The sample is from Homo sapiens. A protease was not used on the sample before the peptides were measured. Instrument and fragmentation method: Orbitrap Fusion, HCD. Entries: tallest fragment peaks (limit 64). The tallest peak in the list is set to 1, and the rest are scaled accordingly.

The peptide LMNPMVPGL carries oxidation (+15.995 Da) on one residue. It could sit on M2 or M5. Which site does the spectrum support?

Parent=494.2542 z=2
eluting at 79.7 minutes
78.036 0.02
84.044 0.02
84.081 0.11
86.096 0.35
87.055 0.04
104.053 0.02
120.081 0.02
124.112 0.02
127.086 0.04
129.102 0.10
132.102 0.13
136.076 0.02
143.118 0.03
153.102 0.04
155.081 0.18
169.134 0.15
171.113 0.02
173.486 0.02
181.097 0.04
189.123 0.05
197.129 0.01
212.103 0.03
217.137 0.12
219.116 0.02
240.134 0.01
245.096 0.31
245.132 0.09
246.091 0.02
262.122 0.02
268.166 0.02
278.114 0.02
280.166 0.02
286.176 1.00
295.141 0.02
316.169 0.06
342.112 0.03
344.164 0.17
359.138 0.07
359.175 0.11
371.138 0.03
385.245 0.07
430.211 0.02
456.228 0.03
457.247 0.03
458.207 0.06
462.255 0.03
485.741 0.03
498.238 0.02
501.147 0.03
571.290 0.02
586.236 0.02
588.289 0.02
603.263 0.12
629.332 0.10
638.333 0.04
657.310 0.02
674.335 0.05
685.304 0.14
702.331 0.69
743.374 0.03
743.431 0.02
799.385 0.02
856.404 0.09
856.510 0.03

Evidence: b2 at 245.132, b3 at 359.175 and y6 at 629.332. Fits M5. Does not fit M2. The site is M5: LMNPM[Oxidation]VPGL.

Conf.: near certain
Peak assignments: imm L/I 86.10 | imm N 87.06 | imm M 104.05 | PG-CO internal 127.09 | y1 132.10 | PG internal 155.08 | VP-CO internal 169.13 | y2-H2O 171.11 | y2 189.12 | VP internal 197.13 | NP internal 212.10 | a2 217.14 | PM[Oxidation] internal 245.10 | b2 245.13 | MN internal 246.09 | y3-H2O 268.17 | y3 286.18 | PM[Oxidation]V internal 344.16 | NPM[Oxidation] internal 359.14 | b3 359.18 | y4 385.25 | b4 456.23 | NPM[Oxidation]V internal 458.21 | prec-CH4SO(2+) 462.26 | prec-NH3(2+) 485.74 | PM[Oxidation]VPG internal 498.24 | b5-NH3 586.24 | b5 603.26 | y6 629.33 | b6-CH4SO 638.33 | a6 674.34 | b6-NH3 685.30 | b6 702.33 | y7 743.37 | b7 799.39 | b8 856.40